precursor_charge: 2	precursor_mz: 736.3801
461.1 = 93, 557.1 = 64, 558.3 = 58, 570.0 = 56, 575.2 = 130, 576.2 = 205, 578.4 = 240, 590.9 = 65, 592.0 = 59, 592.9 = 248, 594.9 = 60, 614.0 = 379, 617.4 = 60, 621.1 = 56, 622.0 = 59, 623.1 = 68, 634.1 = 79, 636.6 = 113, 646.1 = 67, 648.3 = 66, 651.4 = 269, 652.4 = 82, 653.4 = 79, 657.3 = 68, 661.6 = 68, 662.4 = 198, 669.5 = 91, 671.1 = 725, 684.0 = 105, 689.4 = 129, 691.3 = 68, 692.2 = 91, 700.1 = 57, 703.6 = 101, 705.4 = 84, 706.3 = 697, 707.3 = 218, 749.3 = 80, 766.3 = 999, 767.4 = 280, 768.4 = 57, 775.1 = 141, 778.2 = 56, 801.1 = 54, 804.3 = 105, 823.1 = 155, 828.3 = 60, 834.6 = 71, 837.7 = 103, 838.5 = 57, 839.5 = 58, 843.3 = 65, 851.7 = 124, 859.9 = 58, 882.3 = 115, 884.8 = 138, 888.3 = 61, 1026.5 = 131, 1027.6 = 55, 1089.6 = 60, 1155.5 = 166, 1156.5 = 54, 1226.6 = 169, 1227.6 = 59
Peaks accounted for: 706.3 (y6+), 1089.6 (y9+ +RNL), 594.9 (y10++ +V), 766.3 (b7+), 1026.5 (b9+ +PY), 1155.5 (b10+ +E), 578.4 (b10++), 1226.6 (b11+ +A), 614.0 (b11++), 671.1 (b12++ +N), 749.3 (b7-NH3+), 707.3 (y6+ isotope), 767.4 (b7+ isotope), 1027.6 (b9+ isotope), 1156.5 (b10+ isotope), 1227.6 (b11+ isotope)
Suggested sequence: DPAVRNLPYEANI, 99%
Chemical formula: C65H102N18O21
Mass error: -0.7 ppm
Intensity explained: 49%
Bond coverage: 7 of 12
Protein: GPN-loop GTPase 1 (SPBC119.15, O42906)
Position in protein: 45-57
Species: Schizosaccharomyces pombe
Observed mass: 1470.746 Da

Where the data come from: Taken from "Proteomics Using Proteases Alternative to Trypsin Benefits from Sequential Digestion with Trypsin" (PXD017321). Taxon: Schizosaccharomyces pombe OY26. The instrument in this experiment was LTQ Orbitrap Elite; ions were fragmented by CID. The fragment scans are low resolution (about ±0.5 m/z).